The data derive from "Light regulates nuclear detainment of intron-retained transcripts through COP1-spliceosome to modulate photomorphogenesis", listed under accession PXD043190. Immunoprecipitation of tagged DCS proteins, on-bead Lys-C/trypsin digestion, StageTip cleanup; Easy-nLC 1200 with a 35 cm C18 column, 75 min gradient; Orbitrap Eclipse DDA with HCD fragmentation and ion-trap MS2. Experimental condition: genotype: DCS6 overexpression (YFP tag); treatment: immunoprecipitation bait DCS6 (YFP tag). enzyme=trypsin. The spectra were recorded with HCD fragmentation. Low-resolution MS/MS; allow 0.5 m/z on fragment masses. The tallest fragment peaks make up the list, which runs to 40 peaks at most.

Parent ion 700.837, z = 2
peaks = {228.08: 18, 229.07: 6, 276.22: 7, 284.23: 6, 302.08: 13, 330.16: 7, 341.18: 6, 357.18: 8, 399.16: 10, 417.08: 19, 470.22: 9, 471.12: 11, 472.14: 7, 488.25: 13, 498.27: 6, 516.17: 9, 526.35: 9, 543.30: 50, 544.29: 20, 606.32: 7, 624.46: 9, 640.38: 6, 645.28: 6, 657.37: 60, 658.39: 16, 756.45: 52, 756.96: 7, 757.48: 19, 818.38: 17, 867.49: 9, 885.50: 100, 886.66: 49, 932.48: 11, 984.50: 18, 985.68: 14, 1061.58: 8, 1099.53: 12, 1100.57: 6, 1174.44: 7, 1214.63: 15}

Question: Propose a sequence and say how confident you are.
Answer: GEDDVEVNPGLTR
Chance of being right: 99%

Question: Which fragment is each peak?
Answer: {"276.22": "y2 +TR", "543.30": "y5 +PGL", "657.37": "y6 +N", "756.45": "y7 +V", "885.50": "y8 +E", "984.50": "y9 +V", "1099.53": "y10 +D", "1214.63": "y11 +D", "302.08": "b3 +GED", "417.08": "b4 +D", "516.17": "b5 +V", "645.28": "b6 +E", "526.35": "y5-NH3", "640.38": "y6-NH3", "867.49": "y8-H2O", "284.23": "b3-H2O", "399.16": "b4-H2O", "498.27": "b5-H2O", "488.25": "a5", "544.29": "y5 13C", "658.39": "y6 13C", "886.66": "y8 13C", "985.68": "y9 13C", "1100.57": "y10 13C"}

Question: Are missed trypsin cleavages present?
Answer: There are none.

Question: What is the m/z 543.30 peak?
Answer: For m/z 543.30, the assignment is y5: the last 5 residues (PGLTR), charge 1+.

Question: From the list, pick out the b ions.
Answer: b3, b4, b5 and b6.